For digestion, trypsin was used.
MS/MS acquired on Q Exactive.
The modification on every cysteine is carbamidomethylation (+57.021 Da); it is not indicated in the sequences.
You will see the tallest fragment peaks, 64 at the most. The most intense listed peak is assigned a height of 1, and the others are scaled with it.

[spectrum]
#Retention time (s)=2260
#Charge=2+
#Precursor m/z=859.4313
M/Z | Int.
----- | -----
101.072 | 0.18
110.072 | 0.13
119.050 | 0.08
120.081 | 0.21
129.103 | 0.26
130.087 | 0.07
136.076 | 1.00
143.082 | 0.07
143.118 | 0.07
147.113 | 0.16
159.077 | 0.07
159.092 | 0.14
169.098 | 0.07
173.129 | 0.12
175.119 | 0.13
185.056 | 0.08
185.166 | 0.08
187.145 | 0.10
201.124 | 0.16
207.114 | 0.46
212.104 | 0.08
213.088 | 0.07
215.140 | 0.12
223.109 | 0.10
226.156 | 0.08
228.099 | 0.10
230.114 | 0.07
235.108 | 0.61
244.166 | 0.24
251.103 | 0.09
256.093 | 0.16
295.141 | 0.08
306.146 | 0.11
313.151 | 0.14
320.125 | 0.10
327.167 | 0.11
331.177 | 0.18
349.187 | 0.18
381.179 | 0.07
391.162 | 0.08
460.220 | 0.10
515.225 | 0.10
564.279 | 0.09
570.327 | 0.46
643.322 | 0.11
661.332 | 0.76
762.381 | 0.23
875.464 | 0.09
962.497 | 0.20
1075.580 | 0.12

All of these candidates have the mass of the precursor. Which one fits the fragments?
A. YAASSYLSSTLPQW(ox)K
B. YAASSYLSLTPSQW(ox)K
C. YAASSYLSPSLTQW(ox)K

Choice B, YAASSYLSLTPSQW(ox)K. Looking at matched b and y ions, we get 7 for A, 10 for B and 7 for C.

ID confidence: 0.90
Identified fragments: 101.072: Q immonium | 129.103: y1-H2O | 130.087: y1-NH3 | 136.076: Y immonium | 143.082: int. AA | 147.113: y1 | 159.077: int. AS | 159.092: W immonium | 173.129: int. LS-CO | 187.145: int. LT-CO | 201.124: int. LS | 207.114: a2 | 212.104: int. AAS-H2O | 215.140: int. LT | 223.109: int. SY-CO | 230.114: int. AAS | 235.108: b2 | 251.103: int. SY | 295.141: int. PSQ-H2O | 306.146: b3 | 313.151: int. PSQ | 331.177: y2-H2O | 349.187: y2 | 460.220: y3-NH3 | 515.225: int. PSQW(ox) | 564.279: y4 | 643.322: y5-H2O | 661.332: y5 | 762.381: y6 | 875.464: y7 | 962.497: y8 | 1075.580: y9